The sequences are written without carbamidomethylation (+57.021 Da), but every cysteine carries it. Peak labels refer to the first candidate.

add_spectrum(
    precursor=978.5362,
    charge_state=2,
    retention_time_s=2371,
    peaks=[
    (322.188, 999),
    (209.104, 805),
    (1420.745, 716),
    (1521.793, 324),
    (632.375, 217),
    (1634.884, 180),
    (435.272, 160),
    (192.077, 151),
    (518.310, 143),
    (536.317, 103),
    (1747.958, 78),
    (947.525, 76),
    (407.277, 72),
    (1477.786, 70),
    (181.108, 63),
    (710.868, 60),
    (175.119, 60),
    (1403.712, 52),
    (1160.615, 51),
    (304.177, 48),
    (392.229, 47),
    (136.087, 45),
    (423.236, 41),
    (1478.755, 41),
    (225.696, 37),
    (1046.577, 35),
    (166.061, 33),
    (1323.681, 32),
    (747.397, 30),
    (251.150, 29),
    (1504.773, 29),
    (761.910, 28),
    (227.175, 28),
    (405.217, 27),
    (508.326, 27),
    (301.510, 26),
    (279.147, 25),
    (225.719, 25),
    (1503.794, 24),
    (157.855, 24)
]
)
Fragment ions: 175.119 [y1], 181.108 [a2], 209.104 [b2], 227.175 [int LI], 251.150 [int HL], 304.177 [b3-H2O], 322.188 [b3], 405.217 [y3], 407.277 [a4], 435.272 [b4], 508.326 [a5], 518.310 [b5-H2O], 536.317 [b5], 632.375 [y5], 710.868 [y12 2+], 747.397 [y6], 947.525 [y8], 1046.577 [y9], 1160.615 [y10], 1323.681 [y11], 1403.712 [y12-NH3], 1420.745 [y12], 1503.794 [y13-H2O], 1504.773 [y13-NH3], 1521.793 [y13], 1634.884 [y14], 1747.958 [y15]
Top candidate: AHLITPYNVTVDKVTER 70%; AHIITPYNVTVDKVTER 30%
These differ only by I and L, which have the same mass.
Measured neutral mass: 1955.058 Da

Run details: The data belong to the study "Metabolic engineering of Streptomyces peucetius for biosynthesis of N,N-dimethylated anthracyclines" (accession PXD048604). The sample analysed here came from Streptomyces peucetius subsp. caesius. enzyme=trypsin. How were the spectra acquired? On Q Exactive HF, using HCD.